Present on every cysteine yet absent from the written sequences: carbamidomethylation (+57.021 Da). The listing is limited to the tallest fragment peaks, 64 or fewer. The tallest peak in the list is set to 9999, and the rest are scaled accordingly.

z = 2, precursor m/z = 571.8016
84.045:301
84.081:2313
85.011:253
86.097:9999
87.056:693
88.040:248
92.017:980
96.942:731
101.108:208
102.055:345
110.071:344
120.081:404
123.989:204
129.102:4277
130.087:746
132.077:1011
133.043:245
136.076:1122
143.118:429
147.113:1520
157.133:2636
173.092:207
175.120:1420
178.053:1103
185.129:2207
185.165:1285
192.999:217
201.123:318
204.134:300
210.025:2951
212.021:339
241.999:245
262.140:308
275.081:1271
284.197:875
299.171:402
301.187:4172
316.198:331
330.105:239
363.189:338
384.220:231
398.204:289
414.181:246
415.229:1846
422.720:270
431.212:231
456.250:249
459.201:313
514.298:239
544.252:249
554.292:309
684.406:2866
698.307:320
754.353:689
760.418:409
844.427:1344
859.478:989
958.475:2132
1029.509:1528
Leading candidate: IANCLGVNPGK
Estimated confidence: 0.99
Modifications: only the fixed ones
Calculated monoisotopic mass: 1141.5914 Da
Precursor mass error: -2.4 ppm
Backbone bonds with an ion: 9 of 10
Taxon: Drosophila melanogaster
Neutral mass: 1141.589 Da
Residues whose order the peaks leave open: L5-G6
Annotation: 86.10: L/I immonium, 129.10: y1-H2O, 301.19: y3, 684.41: y7, 157.13: a2, 84.08: K-NH3 immonium, 185.13: b2, 958.48: y9, 415.23: y4, 1029.51: y10, 147.11: y1, 844.43: y8, 275.08: internal NC, 130.09: y1-NH3, 87.06: N immonium, 299.17: b3, 459.20: b4, 554.29: y6-NH3, 204.13: y2, 398.20: y4-NH3, 422.72: y8++, 133.04: C(cam) immonium, 514.30: y5, 101.11: K immonium

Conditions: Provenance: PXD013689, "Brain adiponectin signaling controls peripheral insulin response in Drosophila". The analysed material came from Drosophila melanogaster. Conditions of this sample: material: whole larvae lysate; extract: anti-Myc immunoprecipitation. Digestion of the proteins employed trypsin. The experiment used Q Exactive as its mass spectrometer.